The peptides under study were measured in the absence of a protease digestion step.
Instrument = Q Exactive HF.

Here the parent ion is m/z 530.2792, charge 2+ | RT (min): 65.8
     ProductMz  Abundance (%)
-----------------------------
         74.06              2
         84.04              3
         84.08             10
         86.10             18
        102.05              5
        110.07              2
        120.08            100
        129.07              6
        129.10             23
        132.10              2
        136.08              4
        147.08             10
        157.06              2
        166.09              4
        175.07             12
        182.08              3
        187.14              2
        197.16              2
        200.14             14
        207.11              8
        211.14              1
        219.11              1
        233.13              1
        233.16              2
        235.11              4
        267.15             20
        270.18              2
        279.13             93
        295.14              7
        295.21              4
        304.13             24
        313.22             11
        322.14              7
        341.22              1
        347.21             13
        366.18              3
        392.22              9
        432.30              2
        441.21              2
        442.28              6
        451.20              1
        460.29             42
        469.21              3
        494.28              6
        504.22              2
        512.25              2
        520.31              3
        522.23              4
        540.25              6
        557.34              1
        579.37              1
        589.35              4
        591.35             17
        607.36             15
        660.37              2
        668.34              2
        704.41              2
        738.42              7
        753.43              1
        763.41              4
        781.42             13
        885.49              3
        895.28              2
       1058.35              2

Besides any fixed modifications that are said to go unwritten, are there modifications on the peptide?
No, none to report.

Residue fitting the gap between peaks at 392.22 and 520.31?
The interval measures 128.09 and matches lysine (K), residue mass 128.09.

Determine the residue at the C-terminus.
Y (tyrosine).

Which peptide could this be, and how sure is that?
- SSFFAKIPY (near certain)

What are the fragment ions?
m/z 182.08: y1 +Y
m/z 279.13: y2 +P
m/z 392.22: y3 +I
m/z 520.31: y4 +K
m/z 591.35: y5 +A
m/z 738.42: y6 +F
m/z 885.49: y7 +F
m/z 175.07: b2 +SS
m/z 322.14: b3 +F
m/z 469.21: b4 +F
m/z 540.25: b5 +A
m/z 668.34: b6 +K
m/z 781.42: b7 +I
m/z 157.06: b2-H2O
m/z 304.13: b3-H2O
m/z 451.20: b4-H2O
m/z 522.23: b5-H2O
m/z 763.41: b7-H2O
m/z 147.08: a2
m/z 441.21: a4
m/z 512.25: a5
m/z 753.43: a7
m/z 200.14: int(AK)
m/z 207.11: int(SF-CO)
m/z 211.14: int(IP)
m/z 219.11: int(FA)
m/z 235.11: int(SF)
m/z 267.15: int(FF-CO)
m/z 295.14: int(FF)
m/z 313.22: int(AKI)
m/z 347.21: int(FAK)
m/z 366.18: int(FFA)
m/z 460.29: int(FAKI)
m/z 494.28: int(FFAK)
m/z 84.08: Imm-K-NH3
m/z 86.10: Imm-L/I
m/z 120.08: Imm-F
m/z 136.08: Imm-Y

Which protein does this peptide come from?
Nuclear body protein SP140 (SP140, Q13342, Homo sapiens), residues 776 to 784 (other genes whose proteins hold it: 1).

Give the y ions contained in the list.
y1, y2, y3, y4, y5, y6 and y7.